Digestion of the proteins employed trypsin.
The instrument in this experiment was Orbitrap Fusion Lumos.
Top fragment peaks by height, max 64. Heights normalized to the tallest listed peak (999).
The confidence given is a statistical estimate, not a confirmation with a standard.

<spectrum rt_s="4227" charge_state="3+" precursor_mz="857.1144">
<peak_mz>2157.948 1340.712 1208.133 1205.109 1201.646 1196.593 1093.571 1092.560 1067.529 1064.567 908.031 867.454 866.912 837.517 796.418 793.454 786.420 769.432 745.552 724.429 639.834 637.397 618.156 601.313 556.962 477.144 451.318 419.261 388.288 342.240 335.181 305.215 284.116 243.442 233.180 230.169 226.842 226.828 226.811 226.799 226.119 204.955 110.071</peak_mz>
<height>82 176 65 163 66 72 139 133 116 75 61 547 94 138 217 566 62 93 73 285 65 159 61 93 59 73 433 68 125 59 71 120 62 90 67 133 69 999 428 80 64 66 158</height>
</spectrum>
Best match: [TMTpro]-NETFAPQHPDQYLSWK[TMTpro], probability 0.99
Modified residues: a TMTpro tag on the N-terminus and a TMTpro tag on K16 | Theoretical neutral mass: 2568.3258 Da | Precursor error: -1.7 ppm | Explained intensity: 42% | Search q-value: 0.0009 | Observed mass: 2568.321 Da | Residues whose order the peaks leave open: E2-F4, P6-Q7, P9-Y12
Fragment assignments: 110.071 Imm-H; 305.215 cleaved tag; 419.261 b1; 451.318 y1; 637.397 y2; 724.429 y3; 796.418 b4; 837.517 y4; 866.912 b12++; 867.454 b5; 1064.567 a7; 1067.529 y15-NH3++; 1092.560 b7; 1093.571 b7 M+1; 1340.712 y8